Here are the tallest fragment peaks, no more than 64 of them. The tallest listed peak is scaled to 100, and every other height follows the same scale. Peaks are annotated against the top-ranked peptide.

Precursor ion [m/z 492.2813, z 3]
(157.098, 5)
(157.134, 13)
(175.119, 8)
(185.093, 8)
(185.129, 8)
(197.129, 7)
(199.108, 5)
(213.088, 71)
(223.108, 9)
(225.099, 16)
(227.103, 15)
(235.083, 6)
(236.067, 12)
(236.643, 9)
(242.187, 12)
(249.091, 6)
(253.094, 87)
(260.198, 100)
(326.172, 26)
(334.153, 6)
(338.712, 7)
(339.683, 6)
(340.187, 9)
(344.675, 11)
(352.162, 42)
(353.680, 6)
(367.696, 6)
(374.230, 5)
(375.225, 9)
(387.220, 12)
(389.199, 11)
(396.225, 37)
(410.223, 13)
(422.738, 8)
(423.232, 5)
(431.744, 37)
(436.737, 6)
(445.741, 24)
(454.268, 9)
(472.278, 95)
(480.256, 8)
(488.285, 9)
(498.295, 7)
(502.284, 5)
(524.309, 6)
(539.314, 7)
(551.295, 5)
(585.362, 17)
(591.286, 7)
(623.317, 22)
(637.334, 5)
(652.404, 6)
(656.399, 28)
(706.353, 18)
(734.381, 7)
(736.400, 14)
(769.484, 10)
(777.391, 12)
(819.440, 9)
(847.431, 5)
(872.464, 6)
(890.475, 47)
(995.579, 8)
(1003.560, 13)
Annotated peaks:
internal IA-CO 157.13
internal PD-CO 185.09
internal IA 185.13
internal PE-CO 199.11
internal PD 213.09
a2+ 225.10
internal PE 227.10
b2-H2O+ 235.08
y4++ 236.64
y2-H2O+ 242.19
b2+ 253.09
y2+ 260.20
internal IPD 326.17
b3-H2O+ 334.15
internal PEI 340.19
b6-H2O++ 344.68
b3+ 352.16
b6++ 353.68
y3+ 375.23
b7++ 410.22
b8-H2O++ 436.74
b8++ 445.74
y4-H2O+ 454.27
y4+ 472.28
b4+ 480.26
y9++ 498.30
b9++ 502.28
internal PEIAI 524.31
y5+ 585.36
y6+ 656.40
b6+ 706.35
y7+ 769.48
b7+ 819.44
b8-H2O+ 872.46
b8+ 890.48
y9+ 995.58
b9+ 1003.56
Possible peptides: {"DHVKPEIAIPDLK": "99%"}
Mods: none
Elemental formula: C67H111N17O20
Theoretical neutral mass: 1473.8191 Da
Matched intensity: 74%
Backbone bonds with an ion: 9 of 12
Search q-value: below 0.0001
Precursor neutral mass: 1473.822 Da

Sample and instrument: Sample from Danio rerio. Proteins were cut into peptides with trypsin. The experiment used HCD for fragmentation.